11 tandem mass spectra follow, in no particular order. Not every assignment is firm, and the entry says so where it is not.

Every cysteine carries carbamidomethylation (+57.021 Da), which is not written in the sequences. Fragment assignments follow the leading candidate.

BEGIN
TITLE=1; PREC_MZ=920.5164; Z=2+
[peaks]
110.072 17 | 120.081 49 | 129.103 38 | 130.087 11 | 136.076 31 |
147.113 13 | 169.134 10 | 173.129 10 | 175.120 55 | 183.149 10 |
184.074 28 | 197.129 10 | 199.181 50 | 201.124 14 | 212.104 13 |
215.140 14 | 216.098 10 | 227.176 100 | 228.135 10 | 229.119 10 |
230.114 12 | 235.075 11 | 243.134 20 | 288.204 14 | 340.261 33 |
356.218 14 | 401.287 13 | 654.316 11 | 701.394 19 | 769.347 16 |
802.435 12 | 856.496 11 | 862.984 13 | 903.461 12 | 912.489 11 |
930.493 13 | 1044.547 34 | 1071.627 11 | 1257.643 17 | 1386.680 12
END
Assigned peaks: none
Call: no reliable match

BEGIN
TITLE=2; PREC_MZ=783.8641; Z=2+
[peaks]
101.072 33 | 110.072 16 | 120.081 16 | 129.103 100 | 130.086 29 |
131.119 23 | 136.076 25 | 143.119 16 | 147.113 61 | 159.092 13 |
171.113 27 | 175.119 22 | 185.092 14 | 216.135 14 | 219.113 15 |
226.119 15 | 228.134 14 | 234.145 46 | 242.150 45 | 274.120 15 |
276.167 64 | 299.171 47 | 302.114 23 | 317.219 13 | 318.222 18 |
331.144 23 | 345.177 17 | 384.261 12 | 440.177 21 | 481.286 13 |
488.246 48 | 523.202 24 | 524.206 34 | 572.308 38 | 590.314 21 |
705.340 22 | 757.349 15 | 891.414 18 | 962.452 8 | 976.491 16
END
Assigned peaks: none
Call: not identified

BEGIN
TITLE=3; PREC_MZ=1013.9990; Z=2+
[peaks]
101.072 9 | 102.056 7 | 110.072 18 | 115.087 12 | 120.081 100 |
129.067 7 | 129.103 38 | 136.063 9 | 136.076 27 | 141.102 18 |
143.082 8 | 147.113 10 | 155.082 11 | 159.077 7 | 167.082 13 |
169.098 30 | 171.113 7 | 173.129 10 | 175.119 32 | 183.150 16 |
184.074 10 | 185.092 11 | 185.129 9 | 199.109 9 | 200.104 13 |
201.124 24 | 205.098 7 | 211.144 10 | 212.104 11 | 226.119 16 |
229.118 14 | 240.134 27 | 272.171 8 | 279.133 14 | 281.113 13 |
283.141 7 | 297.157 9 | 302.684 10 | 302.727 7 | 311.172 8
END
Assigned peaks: none
Call: no confident match

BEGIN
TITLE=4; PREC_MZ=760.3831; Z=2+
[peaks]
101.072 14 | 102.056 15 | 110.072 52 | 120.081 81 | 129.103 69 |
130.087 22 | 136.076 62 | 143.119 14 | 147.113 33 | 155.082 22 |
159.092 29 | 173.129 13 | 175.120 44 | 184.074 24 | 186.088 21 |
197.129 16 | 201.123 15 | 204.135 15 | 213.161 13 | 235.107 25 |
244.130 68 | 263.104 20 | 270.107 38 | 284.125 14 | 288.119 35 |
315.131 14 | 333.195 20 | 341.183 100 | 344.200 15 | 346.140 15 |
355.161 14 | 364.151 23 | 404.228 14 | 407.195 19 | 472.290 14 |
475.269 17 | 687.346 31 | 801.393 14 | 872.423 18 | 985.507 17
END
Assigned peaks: none
Call: unknown

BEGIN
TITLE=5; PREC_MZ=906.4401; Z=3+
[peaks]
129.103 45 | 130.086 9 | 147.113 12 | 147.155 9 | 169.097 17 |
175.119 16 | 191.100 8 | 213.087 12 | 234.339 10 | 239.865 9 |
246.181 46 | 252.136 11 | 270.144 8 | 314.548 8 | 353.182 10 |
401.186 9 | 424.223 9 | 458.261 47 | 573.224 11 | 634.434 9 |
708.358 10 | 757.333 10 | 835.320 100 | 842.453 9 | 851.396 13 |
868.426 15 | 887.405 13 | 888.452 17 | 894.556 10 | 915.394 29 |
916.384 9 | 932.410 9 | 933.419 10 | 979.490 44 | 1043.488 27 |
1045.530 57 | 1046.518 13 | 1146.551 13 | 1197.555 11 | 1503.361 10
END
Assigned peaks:
147.11: y1
246.18: y2
458.26: y4
1045.53: y10
1146.55: y11
757.33: b6
915.39: b8
1043.49: b9
129.10: y1-H2O
130.09: y1-NH3
851.40: b8-CH4SO
979.49: b9-CH4SO
887.41: a8
252.14: internal PAT-H2O
270.14: internal PAT
Call: [Acetyl]-M[Oxidation]ENRPASAKPATTASTPSQSSTPDVK (confidence 0.90)

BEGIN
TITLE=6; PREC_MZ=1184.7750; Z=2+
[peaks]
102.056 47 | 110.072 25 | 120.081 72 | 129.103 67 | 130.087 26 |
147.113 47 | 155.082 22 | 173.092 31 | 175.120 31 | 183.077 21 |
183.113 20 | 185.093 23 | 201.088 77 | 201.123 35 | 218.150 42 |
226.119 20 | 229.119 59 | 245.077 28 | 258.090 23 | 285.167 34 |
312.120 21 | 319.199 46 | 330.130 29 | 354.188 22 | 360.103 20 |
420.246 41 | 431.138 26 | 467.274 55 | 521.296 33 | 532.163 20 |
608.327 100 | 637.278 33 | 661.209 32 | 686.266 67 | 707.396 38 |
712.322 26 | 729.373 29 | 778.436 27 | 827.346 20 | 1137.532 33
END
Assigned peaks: none
Call: none found

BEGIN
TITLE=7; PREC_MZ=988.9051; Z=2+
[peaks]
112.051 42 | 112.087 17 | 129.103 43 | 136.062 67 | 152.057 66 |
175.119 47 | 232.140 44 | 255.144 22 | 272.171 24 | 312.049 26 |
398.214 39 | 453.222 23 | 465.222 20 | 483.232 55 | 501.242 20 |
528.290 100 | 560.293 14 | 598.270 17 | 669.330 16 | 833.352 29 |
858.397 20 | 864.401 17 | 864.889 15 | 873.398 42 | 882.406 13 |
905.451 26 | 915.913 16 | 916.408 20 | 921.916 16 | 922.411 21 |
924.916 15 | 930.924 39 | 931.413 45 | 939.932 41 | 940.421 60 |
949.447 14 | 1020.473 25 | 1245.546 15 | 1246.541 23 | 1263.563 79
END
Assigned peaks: none
Call: unassigned

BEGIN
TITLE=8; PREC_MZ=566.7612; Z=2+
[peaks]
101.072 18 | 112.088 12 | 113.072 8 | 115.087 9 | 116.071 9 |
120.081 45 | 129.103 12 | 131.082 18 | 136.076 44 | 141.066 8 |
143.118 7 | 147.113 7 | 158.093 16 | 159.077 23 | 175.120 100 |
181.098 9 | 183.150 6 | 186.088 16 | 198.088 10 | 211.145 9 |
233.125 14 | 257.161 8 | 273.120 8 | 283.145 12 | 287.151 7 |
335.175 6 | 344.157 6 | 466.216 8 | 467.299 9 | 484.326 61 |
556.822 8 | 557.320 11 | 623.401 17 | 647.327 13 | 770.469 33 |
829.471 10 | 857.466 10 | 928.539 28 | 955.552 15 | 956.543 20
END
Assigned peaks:
147.11: y1
335.18: y3
466.22: y4
283.15: y5++
129.10: y1-H2O
101.07: imm(Q)
120.08: imm(F)
136.08: imm(Y)
Call: FYQEVMGMK (confidence 0.75)

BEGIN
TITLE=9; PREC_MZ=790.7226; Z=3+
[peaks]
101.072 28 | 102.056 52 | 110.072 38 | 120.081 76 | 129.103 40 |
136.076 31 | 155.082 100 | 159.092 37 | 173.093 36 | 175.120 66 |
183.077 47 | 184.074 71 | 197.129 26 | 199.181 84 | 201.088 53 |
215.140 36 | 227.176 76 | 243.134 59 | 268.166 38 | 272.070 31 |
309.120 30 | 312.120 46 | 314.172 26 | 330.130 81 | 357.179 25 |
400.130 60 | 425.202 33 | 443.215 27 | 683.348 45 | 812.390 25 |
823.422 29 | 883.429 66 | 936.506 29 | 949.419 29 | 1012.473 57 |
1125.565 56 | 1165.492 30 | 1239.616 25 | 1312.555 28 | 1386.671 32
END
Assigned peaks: none
Call: unknown

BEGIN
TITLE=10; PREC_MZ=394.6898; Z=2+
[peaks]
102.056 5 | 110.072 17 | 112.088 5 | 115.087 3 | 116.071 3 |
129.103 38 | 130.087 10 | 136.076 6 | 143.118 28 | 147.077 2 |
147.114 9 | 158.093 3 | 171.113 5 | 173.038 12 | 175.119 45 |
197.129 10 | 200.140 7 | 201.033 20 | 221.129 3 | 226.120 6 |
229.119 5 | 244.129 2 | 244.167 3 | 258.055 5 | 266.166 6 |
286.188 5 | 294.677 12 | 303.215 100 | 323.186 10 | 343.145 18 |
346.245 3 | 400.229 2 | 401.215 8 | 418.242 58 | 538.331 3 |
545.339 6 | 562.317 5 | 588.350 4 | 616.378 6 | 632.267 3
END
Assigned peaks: none
Call: not identified

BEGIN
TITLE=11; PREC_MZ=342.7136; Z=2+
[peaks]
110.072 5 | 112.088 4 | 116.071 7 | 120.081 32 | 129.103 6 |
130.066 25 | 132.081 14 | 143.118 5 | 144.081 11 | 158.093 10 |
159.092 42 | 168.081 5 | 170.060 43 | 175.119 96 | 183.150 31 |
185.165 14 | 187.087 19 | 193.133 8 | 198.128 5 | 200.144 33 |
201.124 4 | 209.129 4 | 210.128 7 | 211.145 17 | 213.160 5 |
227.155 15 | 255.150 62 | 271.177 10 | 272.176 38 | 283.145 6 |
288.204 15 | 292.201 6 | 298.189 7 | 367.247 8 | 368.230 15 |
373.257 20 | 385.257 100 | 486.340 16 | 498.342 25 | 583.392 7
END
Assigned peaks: none
Call: unassigned

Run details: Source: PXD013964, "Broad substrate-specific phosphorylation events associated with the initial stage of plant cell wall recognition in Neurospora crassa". This one is from Neurospora crassa. Proteolysis was carried out with trypsin. Instrument | Q Exactive.